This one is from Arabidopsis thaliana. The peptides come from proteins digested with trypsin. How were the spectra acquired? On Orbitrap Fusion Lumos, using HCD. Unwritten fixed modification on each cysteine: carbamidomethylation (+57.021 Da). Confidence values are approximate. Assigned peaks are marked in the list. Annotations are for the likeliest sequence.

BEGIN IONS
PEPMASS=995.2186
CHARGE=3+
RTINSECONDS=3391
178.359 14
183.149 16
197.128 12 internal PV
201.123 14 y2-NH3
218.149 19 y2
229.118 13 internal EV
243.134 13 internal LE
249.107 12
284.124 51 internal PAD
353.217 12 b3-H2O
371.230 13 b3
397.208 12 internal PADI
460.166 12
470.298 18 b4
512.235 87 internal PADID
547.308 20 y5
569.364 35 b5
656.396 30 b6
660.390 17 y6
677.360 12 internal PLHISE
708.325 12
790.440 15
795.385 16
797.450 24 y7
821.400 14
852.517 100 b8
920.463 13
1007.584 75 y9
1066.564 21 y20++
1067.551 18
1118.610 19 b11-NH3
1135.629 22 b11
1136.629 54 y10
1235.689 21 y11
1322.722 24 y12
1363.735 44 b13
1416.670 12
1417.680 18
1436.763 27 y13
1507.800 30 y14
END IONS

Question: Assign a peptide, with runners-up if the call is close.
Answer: KLEVVSPVPADIDIANSVEPLHISEIAK
Chance of being right: 0.99